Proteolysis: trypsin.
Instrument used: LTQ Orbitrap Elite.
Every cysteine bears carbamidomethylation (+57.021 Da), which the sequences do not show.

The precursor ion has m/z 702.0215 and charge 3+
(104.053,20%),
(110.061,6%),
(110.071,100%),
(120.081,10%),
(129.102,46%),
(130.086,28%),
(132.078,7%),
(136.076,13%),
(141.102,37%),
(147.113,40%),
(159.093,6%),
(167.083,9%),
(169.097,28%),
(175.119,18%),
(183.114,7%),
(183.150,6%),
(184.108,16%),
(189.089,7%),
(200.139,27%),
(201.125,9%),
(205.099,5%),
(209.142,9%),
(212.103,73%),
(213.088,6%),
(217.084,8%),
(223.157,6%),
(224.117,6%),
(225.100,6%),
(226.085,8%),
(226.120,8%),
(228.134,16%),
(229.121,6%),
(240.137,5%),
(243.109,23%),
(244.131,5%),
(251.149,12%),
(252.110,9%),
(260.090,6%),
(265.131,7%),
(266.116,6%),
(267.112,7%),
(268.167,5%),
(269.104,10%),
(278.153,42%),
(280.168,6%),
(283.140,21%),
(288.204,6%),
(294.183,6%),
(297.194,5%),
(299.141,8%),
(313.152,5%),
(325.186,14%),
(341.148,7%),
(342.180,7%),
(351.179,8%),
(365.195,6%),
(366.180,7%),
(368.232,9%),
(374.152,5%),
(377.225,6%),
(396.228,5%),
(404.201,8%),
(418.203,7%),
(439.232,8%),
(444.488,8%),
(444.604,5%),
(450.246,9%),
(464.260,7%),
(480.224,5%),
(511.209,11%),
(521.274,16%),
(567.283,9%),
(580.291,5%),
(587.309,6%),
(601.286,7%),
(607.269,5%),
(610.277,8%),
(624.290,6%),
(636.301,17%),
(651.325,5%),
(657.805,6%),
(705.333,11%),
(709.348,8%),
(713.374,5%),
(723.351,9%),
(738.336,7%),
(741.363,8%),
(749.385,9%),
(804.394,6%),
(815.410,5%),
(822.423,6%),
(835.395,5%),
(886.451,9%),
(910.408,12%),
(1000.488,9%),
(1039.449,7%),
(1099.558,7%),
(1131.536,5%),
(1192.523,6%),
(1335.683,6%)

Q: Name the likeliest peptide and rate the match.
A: APNINQMHVVNHLDGSVMK (0.99)

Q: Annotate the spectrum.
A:
m/z 104.053: Imm-M
m/z 110.071: Imm-H
m/z 129.102: y1-H2O
m/z 130.086: y1-NH3
m/z 141.102: a2
m/z 147.113: y1
m/z 169.097: b2
m/z 224.117: y4-NH3 2+
m/z 226.120: internal GSV-H2O
m/z 244.131: internal GSV
m/z 260.090: internal DGS
m/z 265.131: b3-H2O
m/z 266.116: b3-NH3
m/z 278.153: y2
m/z 283.140: b3
m/z 325.186: internal PNI
m/z 342.180: internal NIN
m/z 351.179: internal VNH
m/z 365.195: internal NHL
m/z 366.180: internal HLD
m/z 368.232: a4
m/z 377.225: y3
m/z 396.228: b4
m/z 439.232: internal PNIN
m/z 450.246: internal HVVN
m/z 464.260: internal VNHL
m/z 511.209: internal NQMH
m/z 521.274: y5
m/z 601.286: b11-NH3 2+
m/z 636.301: y6
m/z 749.385: y7
m/z 886.451: y8
m/z 1000.488: y9
m/z 1099.558: y10
m/z 1335.683: y12